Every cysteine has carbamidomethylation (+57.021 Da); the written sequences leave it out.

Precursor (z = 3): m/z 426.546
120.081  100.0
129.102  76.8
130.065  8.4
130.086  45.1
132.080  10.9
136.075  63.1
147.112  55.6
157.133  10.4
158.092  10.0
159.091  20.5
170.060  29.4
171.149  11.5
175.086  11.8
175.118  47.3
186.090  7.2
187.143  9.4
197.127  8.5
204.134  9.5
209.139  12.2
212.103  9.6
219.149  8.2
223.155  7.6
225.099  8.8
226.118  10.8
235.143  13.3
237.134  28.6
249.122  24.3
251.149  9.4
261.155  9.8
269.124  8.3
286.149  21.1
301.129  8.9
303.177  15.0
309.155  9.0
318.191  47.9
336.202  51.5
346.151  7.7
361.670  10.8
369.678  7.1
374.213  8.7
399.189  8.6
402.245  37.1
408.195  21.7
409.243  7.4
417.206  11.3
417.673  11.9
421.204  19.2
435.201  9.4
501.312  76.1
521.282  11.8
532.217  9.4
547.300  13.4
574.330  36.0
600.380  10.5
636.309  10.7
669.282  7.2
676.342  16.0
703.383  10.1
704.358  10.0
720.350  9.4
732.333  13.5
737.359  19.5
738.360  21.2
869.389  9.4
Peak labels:
- y1-H2O, 129.102
- immonium Y, 136.075
- y1, 147.112
- y1-NH3, 130.086
- b6, 732.333
- b4, 532.217
- b7, 869.389
- b7 2+, 435.201
- y3, 409.243
Possible identities:
1. MDRELSHYVK - very likely, 90%
Calculated mass: 1276.6234 Da; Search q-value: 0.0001; Protein match: E3 SUMO-protein ligase NSE2 (Nsmce2, Q91VT1); Residues the ladder does not order: M1-E4, L5-S6, Y8-V9
Further peaks fit a co-eluting peptide: LTDFGAAR (2+, m/z 425.72): y1 175.118, y4 374.213, y5 521.282, y6 636.309, y7 737.359

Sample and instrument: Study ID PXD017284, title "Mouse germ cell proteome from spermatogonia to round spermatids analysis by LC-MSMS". The sample material stems from Mus musculus. Sample details: material: male germ cells; fraction: fraction 2. The proteins underwent trypsin digestion. Which instrument and fragmentation? Q Exactive HF and HCD.